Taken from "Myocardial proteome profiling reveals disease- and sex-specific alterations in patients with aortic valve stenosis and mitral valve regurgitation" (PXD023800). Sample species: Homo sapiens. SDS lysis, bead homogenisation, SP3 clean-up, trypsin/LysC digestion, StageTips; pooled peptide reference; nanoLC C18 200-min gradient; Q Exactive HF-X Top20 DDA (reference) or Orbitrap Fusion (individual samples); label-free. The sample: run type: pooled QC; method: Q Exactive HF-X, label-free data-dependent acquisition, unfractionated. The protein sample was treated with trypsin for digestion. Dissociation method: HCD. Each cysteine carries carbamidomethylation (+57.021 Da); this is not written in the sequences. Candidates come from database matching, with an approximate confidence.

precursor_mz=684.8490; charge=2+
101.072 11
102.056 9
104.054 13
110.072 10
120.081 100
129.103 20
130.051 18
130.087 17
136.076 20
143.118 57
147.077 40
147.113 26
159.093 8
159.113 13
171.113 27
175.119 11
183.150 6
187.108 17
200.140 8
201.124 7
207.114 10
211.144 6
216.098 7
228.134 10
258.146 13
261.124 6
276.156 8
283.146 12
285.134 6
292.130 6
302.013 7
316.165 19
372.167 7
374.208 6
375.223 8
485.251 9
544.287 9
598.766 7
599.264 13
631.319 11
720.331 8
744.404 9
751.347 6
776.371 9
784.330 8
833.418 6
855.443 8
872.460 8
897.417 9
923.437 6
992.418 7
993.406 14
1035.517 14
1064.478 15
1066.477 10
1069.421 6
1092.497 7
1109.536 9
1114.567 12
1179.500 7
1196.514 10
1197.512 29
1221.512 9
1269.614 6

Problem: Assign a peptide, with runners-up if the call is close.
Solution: VSFYQLSHFLQ
Reliability: almost certain

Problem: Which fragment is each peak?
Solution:
101.072: imm Q
110.072: imm H
120.081: imm F
130.051: y1-NH3
136.076: imm Y
147.077: y1
159.113: a2
187.108: b2
316.165: y5^2
372.167: int. SHF
485.251: int. LSHF
544.287: y4
631.319: y5
744.404: y6
855.443: y7-NH3
872.460: y7
1035.517: y8
1092.497: b9-NH3
1109.536: b9
1269.614: y10

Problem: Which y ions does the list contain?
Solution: y1, y4, y5, y6, y7, y8 and y10.

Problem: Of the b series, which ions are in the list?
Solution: b2 and b9.

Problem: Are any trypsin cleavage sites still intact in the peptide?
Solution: Zero missed sites.